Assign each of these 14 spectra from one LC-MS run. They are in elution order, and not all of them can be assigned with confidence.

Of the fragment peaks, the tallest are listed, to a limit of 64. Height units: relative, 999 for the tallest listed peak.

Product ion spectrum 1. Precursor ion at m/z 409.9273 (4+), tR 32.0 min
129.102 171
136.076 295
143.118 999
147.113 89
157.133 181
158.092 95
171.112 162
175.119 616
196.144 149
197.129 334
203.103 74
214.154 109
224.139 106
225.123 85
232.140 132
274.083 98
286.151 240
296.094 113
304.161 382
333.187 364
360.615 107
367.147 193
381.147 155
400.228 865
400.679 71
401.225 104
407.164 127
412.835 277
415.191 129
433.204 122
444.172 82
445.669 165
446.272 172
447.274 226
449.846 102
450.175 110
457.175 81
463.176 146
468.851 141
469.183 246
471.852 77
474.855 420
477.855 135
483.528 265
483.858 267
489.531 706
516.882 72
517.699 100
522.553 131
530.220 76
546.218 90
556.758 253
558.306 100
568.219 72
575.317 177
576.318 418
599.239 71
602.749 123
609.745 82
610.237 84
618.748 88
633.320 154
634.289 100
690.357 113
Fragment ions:
- 175.119: y1
- 304.161: y2
- 433.204: y3
- 618.748: y10^2
- 412.835: y10^3
- 489.531: y12^3
- 522.553: y13^3
- 171.112: b2
- 445.669: b8^2
- 602.749: b11^2
- 158.092: y1-NH3
- 286.151: y2-H2O
- 415.191: y3-H2O
- 530.220: y4-NH3
- 517.699: y8-NH3^2
- 609.745: y10-H2O^2
- 610.237: y10-NH3^2
- 143.118: a2
Leading candidate: AVTEQGHELSNEER with a calcium ion in place of two protons (+37.947 Da) (unlocalised)
Match confidence: high
Could also be: -
Neutral mass: 1635.680 Da

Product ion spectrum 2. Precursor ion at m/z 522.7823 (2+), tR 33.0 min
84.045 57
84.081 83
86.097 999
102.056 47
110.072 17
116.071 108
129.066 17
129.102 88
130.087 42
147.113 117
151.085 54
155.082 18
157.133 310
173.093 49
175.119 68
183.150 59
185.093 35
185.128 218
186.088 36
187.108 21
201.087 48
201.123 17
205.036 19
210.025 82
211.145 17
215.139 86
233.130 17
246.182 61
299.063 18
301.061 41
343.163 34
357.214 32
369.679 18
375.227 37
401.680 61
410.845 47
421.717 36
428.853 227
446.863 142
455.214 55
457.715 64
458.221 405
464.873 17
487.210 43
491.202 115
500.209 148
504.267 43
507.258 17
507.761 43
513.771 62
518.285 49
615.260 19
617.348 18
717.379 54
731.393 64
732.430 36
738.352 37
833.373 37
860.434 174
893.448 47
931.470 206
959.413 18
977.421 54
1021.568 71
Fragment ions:
- 147.113: y1
- 246.182: y2
- 375.227: y3
- 518.285: y4
- 617.348: y5
- 731.393: y6
- 860.434: y7
- 931.470: y8
- 185.128: b2
- 129.102: y1-H2O
- 130.087: y1-NH3
- 357.214: y3-H2O
- 421.717: y7-H2O^2
- 157.133: a2
- 513.771: precursor-H2O^2
- 173.093: internal AE-CO
- 201.087: internal AE
- 343.163: internal ENV
- 84.045: E-H2O immonium
- 84.081: K-NH3 immonium
- 86.097: L/I immonium
- 102.056: E immonium
Leading candidate: IAENVE[Methyl]EVK
Match confidence: moderate
Could also be: IAE[Methyl]NVEEVK (very low)
Neutral mass: 1043.550 Da

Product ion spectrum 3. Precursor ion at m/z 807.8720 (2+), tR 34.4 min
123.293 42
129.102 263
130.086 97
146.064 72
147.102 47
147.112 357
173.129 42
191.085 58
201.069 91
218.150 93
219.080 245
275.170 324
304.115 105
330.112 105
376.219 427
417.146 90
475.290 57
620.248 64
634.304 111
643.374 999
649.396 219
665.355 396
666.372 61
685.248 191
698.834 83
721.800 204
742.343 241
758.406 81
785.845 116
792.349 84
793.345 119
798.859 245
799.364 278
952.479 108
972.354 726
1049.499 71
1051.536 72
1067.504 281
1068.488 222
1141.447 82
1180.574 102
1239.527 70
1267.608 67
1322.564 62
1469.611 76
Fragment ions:
- 147.112: y1
- 218.150: y2
- 275.170: y3
- 376.219: y4
- 475.290: y5
- 643.374: y7
- 758.406: y8
- 1067.504: y11
- 1180.574: y12
- 1267.608: y13
- 634.304: y13^2
- 698.834: y14^2
- 742.343: y15^2
- 219.080: b2
- 685.248: b6
- 972.354: b9
- 1239.527: b12
- 129.102: y1-H2O
- 130.086: y1-NH3
- 1049.499: y11-H2O
- 201.069: b2-H2O
- 330.112: b3-H2O
- 417.146: b4-H2O
- 1322.564: b13-H2O
- 191.085: a2
- 798.859: precursor-H2O^2
- 799.364: precursor-NH3^2
- 304.115: internal SES
Leading candidate: MSESLDTADPAVTGAK with a sodium ion in place of a proton (+21.982 Da) (unlocalised)
Match confidence: high
Could also be: -
Neutral mass: 1613.729 Da

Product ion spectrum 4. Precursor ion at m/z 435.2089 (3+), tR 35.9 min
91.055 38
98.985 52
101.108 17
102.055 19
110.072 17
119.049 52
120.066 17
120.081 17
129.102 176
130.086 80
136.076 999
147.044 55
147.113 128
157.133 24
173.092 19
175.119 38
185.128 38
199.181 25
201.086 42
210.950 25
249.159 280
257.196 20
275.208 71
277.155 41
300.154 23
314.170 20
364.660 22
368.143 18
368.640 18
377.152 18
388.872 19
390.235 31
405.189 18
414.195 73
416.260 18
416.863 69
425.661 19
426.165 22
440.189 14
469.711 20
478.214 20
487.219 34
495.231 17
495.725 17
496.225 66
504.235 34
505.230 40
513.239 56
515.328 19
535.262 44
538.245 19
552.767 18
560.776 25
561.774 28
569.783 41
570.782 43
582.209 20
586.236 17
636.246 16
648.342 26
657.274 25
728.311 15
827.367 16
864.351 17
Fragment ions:
- 147.113: y1
- 275.208: y2
- 414.195: y3
- 586.236: y5
- 657.274: y6
- 728.311: y7
- 364.660: y7^2
- 827.367: y8
- 570.782: y11^2
- 277.155: b2
- 129.102: y1-H2O
- 130.086: y1-NH3
- 257.196: y2-H2O
- 405.189: y8-H2O^2
- 469.711: y9-H2O^2
- 505.230: y10-H2O^2
- 561.774: y11-H2O^2
- 249.159: a2
- 157.133: internal LA-CO
- 173.092: internal AE-CO
- 185.128: internal LA
- 201.086: internal AE
- 300.154: internal AEV
- 314.170: internal LAE
- 101.108: K immonium
- 102.055: E immonium
- 136.076: Y immonium
Leading candidate: YLAEVAAGDDKK and an aluminium ion in place of three protons (+23.958 Da), position not fixed by the fragments
Match confidence: high
Could also be: -
Neutral mass: 1302.605 Da

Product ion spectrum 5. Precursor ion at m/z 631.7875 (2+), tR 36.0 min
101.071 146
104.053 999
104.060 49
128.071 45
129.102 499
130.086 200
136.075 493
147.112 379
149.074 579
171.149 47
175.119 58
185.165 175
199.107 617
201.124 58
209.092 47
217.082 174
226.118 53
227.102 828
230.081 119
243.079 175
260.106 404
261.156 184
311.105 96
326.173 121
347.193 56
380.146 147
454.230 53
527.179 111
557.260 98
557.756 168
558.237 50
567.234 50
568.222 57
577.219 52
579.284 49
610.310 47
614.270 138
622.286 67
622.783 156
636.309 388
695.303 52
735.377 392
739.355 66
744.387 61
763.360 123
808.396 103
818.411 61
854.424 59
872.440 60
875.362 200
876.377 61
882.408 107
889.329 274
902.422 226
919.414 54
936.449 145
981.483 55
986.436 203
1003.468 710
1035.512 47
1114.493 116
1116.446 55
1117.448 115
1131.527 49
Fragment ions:
- 147.112: y1
- 261.156: y2
- 610.310: y5
- 739.355: y6
- 902.422: y7
- 1003.468: y8
- 1131.527: y9
- 260.106: b2
- 889.329: b7
- 1116.446: b9
- 129.102: y1-H2O
- 130.086: y1-NH3
- 986.436: y8-NH3
- 1114.493: y9-NH3
- 557.260: y9-H2O^2
- 557.756: y9-NH3^2
- 243.079: b2-NH3
- 622.783: precursor-H2O^2
- 101.071: Q immonium
- 104.053: M immonium
- 136.075: Y immonium
Leading candidate: MQTYEVDLNK + a sodium ion in place of a proton (+21.982 Da) (site open)
Match confidence: high
Could also be: -
Neutral mass: 1261.560 Da

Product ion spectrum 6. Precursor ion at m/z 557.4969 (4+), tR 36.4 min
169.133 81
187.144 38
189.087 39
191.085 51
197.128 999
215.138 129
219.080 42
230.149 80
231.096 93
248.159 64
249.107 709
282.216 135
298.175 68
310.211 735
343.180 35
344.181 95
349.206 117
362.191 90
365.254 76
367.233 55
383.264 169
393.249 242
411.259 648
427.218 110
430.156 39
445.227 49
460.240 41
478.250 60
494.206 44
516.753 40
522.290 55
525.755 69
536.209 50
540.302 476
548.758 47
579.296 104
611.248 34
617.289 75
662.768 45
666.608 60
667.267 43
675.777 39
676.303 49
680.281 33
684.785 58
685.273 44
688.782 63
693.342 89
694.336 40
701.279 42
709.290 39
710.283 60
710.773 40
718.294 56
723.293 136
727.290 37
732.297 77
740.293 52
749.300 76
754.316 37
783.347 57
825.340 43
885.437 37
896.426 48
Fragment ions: no assignments
Leading candidate: unknown
Neutral mass: 2225.958 Da

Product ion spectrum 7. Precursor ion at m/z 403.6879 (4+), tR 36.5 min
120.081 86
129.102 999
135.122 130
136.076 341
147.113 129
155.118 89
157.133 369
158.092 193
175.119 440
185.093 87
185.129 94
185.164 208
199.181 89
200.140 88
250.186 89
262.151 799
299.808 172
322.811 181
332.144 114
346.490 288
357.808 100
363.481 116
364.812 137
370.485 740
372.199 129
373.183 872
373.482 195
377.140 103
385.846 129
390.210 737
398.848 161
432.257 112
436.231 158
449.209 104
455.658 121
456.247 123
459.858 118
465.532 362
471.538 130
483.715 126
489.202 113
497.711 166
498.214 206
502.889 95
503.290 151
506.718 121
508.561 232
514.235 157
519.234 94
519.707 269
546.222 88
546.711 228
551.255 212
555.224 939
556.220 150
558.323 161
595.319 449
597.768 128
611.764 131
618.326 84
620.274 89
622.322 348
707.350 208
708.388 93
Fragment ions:
- 175.119: y1
- 262.151: y2
- 390.210: y3
- 503.290: y4
- 618.326: y5
- 514.235: y12^3
- 200.140: b2
- 377.140: b6^2
- 497.711: b8^2
- 555.224: b9^2
- 611.764: b10^2
- 158.092: y1-NH3
- 372.199: y3-H2O
- 373.183: y3-NH3
- 489.202: b8-NH3^2
- 546.222: b9-H2O^2
- 546.711: b9-NH3^2
- 498.214: b8^2+i
Leading candidate: AKEEQELQDIQSR with a calcium ion in place of two protons (+37.947 Da) (unlocalised)
Match confidence: high
Could also be: -
Neutral mass: 1610.722 Da

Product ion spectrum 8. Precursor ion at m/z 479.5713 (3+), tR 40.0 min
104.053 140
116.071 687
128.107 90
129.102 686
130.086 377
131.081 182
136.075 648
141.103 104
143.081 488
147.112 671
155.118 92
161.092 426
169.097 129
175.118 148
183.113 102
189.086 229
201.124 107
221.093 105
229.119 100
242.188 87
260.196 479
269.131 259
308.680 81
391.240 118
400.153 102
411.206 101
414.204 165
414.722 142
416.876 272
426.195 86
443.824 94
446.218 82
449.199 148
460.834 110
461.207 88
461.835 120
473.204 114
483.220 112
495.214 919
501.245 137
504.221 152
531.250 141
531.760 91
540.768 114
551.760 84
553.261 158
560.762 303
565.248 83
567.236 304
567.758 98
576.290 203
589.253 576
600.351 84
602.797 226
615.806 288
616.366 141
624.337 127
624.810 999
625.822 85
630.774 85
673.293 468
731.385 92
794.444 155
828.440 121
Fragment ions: no assignments
Leading candidate: not identified
Neutral mass: 1435.692 Da

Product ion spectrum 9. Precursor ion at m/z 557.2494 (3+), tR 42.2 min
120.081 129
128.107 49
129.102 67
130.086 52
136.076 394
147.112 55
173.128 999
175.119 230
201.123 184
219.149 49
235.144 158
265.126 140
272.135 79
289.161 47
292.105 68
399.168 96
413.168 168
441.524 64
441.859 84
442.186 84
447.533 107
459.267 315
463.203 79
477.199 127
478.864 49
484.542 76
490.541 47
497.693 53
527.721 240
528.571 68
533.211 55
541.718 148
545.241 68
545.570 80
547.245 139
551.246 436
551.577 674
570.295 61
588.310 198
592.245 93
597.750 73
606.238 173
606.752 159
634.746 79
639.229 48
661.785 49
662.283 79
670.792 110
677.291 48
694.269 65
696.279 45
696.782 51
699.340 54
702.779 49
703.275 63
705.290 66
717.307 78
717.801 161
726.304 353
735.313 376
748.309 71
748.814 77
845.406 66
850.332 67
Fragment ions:
- 175.119: y1
- 289.161: y2
- 459.267: y4
- 588.310: y5
- 845.406: y7
- 670.792: y11^2
- 447.533: y11^3
- 735.313: y12^2
- 490.541: y12^3
- 201.123: b2
- 272.135: y2-NH3
- 570.295: y5-H2O
- 699.340: y6-H2O
- 497.693: y8-H2O^2
- 597.750: y10-H2O^2
- 661.785: y11-H2O^2
- 662.283: y11-NH3^2
- 726.304: y12-H2O^2
- 173.128: a2
- 551.246: precursor-H2O^3
- 551.577: precursor-NH3^3
Leading candidate: SIEQSIEQEEGLNR and a calcium ion in place of two protons (+37.947 Da), position not fixed by the fragments
Match confidence: high
Could also be: -
Neutral mass: 1668.726 Da

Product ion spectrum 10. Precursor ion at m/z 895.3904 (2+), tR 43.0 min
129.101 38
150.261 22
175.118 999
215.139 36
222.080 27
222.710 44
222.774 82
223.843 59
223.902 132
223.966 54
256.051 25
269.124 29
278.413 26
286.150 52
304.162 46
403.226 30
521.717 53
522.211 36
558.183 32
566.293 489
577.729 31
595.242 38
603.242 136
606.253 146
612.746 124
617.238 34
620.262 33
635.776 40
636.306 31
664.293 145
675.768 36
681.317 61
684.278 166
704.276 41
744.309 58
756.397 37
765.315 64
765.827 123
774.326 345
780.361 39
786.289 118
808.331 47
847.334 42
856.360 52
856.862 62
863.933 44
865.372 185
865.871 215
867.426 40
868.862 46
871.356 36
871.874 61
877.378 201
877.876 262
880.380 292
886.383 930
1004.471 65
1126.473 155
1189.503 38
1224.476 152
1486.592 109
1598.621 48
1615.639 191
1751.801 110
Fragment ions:
- 175.118: y1
- 304.162: y2
- 403.226: y3
- 566.293: y4
- 681.317: y5
- 867.426: y7
- 1004.471: y8
- 558.183: b4
- 786.289: b6
- 1224.476: b10
- 612.746: b10^2
- 1486.592: b12
- 1615.639: b13
- 808.331: b13^2
- 286.150: y2-H2O
- 664.293: y5-NH3
- 1598.621: b13-NH3
- 886.383: precursor-H2O^2
Leading candidate: IEYNVEHSVDYVER with a calcium ion in place of two protons (+37.947 Da); the site is not settled
Match confidence: high
Could also be: -
Neutral mass: 1788.766 Da

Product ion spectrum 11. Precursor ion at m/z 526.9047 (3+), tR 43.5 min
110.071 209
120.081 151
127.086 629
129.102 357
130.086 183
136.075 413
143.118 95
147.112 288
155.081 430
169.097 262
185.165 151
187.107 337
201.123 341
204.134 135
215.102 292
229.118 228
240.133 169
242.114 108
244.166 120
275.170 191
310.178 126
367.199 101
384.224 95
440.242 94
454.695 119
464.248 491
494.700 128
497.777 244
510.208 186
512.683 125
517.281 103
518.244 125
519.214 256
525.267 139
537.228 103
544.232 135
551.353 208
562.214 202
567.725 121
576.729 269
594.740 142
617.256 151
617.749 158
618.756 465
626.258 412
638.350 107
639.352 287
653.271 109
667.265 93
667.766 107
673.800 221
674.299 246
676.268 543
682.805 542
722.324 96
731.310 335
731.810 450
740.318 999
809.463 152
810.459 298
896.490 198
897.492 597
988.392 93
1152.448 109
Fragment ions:
- 147.112: y1
- 310.178: y2
- 367.199: y3
- 464.248: y4
- 519.214: y9^2
- 1152.448: y10
- 576.729: y10^2
- 626.258: y11^2
- 682.805: y12^2
- 740.318: y13^2
- 215.102: b2
- 129.102: y1-H2O
- 130.086: y1-NH3
- 510.208: y9-H2O^2
- 567.725: y10-H2O^2
- 617.256: y11-H2O^2
- 617.749: y11-NH3^2
- 673.800: y12-H2O^2
- 731.310: y13-H2O^2
- 731.810: y13-NH3^2
- 187.107: a2
- 127.086: internal PG-CO
- 155.081: internal PG
- 201.123: internal DL-CO
- 229.118: internal DL
- 136.075: Y immonium
- 674.299: y12-H2O^2+i
Leading candidate: VDLVDESGYVPGYK, carrying a calcium ion in place of two protons (+37.947 Da) at an undetermined site
Match confidence: high
Could also be: -
Neutral mass: 1577.692 Da

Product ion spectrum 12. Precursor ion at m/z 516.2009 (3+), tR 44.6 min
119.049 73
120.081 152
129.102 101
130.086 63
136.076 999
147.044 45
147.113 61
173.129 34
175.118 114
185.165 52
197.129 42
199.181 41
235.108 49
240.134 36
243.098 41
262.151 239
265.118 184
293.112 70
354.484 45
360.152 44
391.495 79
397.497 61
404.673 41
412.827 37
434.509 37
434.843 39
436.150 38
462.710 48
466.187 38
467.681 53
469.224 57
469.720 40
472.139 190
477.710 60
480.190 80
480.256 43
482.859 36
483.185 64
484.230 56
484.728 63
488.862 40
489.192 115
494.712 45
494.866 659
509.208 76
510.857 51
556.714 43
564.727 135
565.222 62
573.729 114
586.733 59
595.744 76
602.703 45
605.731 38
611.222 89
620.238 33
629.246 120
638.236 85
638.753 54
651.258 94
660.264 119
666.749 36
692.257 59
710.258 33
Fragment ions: no assignments
Leading candidate: no peptide assigned
Neutral mass: 1545.581 Da

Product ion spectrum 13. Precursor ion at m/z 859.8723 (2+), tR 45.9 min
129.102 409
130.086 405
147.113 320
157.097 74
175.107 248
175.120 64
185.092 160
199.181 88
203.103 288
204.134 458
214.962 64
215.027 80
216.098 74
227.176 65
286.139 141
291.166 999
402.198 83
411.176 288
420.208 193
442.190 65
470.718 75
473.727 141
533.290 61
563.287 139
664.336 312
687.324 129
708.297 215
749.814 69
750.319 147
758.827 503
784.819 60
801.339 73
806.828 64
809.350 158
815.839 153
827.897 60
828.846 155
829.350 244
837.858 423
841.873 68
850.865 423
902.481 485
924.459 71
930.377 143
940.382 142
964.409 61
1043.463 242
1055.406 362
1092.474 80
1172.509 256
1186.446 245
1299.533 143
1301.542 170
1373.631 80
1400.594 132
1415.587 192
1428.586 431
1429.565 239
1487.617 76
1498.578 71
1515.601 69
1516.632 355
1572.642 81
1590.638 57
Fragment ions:
- 147.113: y1
- 204.134: y2
- 291.166: y3
- 420.208: y4
- 533.290: y5
- 664.336: y6
- 930.377: y8
- 1043.463: y9
- 1172.509: y10
- 1301.542: y11
- 1415.587: y12
- 708.297: y12^2
- 1516.632: y13
- 758.827: y13^2
- 809.350: y14^2
- 203.103: b2
- 940.382: b8
- 1055.406: b9
- 1186.446: b10
- 1299.533: b11
- 1428.586: b12
- 1515.601: b13
- 1572.642: b14
- 129.102: y1-H2O
- 130.086: y1-NH3
- 402.198: y4-H2O
- 749.814: y13-H2O^2
- 750.319: y13-NH3^2
- 185.092: b2-H2O
- 286.139: b3-H2O
- 1498.578: b13-NH3
- 175.107: a2
- 1487.617: a13
- 850.865: precursor-H2O^2
- 216.098: internal TN
Leading candidate: TTTNEELEDMLESGK plus a sodium ion in place of a proton (+21.982 Da), site not determined
Match confidence: high
Could also be: -
Neutral mass: 1717.730 Da

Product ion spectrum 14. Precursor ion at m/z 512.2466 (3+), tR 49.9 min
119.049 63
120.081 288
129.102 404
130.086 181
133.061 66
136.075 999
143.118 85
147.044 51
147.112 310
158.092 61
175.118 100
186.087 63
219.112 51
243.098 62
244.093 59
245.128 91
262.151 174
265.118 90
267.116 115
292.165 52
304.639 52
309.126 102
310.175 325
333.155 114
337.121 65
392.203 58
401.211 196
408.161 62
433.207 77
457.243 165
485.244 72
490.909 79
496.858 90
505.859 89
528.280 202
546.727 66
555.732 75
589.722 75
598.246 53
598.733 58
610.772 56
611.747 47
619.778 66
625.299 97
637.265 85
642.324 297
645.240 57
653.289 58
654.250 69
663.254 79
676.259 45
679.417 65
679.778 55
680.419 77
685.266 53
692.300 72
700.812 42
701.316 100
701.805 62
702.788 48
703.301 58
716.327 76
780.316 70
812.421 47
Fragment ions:
- 147.112: y1
- 310.175: y2
- 457.243: y3
- 528.280: y4
- 642.324: y5
- 812.421: y7
- 337.121: b2
- 780.316: b6
- 129.102: y1-H2O
- 130.086: y1-NH3
- 292.165: y2-H2O
- 625.299: y5-NH3
- 309.126: a2
- 158.092: internal NA-CO
- 186.087: internal NA
- 219.112: internal AF
- 333.155: internal NAF
- 120.081: F immonium
- 136.075: Y immonium
Leading candidate: [Acetyl]-MYKEEGLNAFYK
Match confidence: high
Could also be: -
Calculated mass: 1533.7174 Da
Neutral mass: 1533.718 Da

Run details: The biological material was derived from Mus musculus. The study combines metabolic labelling of live mice with heavy lysine (K6) and proteomic profiling to measure protein turnover and abundance in brain and spinal cord. Mouse models of neurodegeneration (TgCRND8, App NL-F knockin, SOD1-G93A) at presymptomatic and symptomatic ages are compared with age-matched wild-type mice, and ageing wild-type mice are also compared. The sample: medium: heavy lysine (13C6-lysine) diet. Peptides were generated by digestion with trypsin. Spectra were recorded on Q Exactive using HCD fragmentation.